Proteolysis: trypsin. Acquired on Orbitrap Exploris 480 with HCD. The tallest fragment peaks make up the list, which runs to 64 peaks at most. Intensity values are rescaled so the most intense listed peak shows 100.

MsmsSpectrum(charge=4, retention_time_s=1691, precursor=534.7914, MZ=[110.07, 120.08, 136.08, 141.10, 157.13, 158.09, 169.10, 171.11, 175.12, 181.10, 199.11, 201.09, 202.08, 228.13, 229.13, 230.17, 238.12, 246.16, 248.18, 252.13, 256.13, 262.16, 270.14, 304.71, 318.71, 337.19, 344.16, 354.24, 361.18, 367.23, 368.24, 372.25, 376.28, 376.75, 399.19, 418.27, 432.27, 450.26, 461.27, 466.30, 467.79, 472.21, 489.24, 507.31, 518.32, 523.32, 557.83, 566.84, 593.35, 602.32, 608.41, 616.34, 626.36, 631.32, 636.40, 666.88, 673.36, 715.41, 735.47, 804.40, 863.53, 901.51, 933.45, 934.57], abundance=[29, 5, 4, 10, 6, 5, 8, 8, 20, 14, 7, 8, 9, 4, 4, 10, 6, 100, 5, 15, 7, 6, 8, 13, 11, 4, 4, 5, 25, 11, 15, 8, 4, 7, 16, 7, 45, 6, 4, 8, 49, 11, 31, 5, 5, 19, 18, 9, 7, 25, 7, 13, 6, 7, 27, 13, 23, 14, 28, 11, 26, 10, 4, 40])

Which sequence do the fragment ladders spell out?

Converting the precursor at m/z 534.7914 (4+) to neutral mass gives 2135.136 Da.

In the y series, reading runs from the C-terminus and begins at water plus a proton (19.018):
y1 175.12: +156.10 = R
y2 246.16: +71.04 = A
y3 361.18: +115.02 = possibly D
y4 489.24: +128.06 = Q
y5 602.32: +113.08 = L/I
y6 673.36: +71.04 = A
y7 804.40: +131.04 = M
y8 933.45: +129.05 = E
Beyond the last y ion, up to the whole peptide (MH+): 1202.69 = residues not identified by this step

The b ions, taken from the N-terminus, build up from a proton (1.007):
b1 367.23: +366.22 = H with the terminal +229.16
b2 466.30: +99.07 = V
b3 523.32: +57.02 = G
b4 636.40: +113.08 = L/I
b5 735.47: +99.07 = V
b6 863.53: +128.06 = Q
b7 934.57: +71.04 = A

Between the cleavages of b 934.57 and y 933.45, by the precursor mass: 269.13 = residues not identified by this step

From these steps alone: [TMT6plex]-HVGLVQA<269.13>EMALQ<115.02>AR. Mass does not tell L from I, so L stands for either.

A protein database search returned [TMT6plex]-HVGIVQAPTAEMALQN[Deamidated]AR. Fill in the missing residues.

Gap 269.13 -> PTA (269.138)
Gap 115.02 -> N[Deamidated] (115.027)
Peptide mass: 2135.136 Da (calculated).

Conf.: very strong, 99%
Peak annotations:
Imm-H 110.07
int. AP-CO 141.10
y1-NH3 158.09
int. AP 169.10
int. GI 171.11
y1 175.12
y3^2+ 181.10
int. PT 199.11
int. AE 201.09
int. VQ 228.13
y2-NH3 229.13
cleaved tag 230.17
y2 246.16
int. APT-H2O 252.13
b3^2+ 262.16
int. APT 270.14
b4^2+ 318.71
y6^2+ 337.19
y3-NH3 344.16
y3 361.18
b1 367.23
b5^2+ 368.24
int. PTAE 399.19
b6^2+ 432.27
b2 466.30
b7^2+ 467.79
y4-NH3 472.21
y4 489.24
b8-H2O^2+ 507.31
b3 523.32
b9-H2O^2+ 557.83
b9^2+ 566.84
b10-H2O^2+ 593.35
y5 602.32
a4 608.41
b4 636.40
b11^2+ 666.88
y6 673.36
b5 735.47
y7 804.40
b6 863.53
y8 933.45
b7 934.57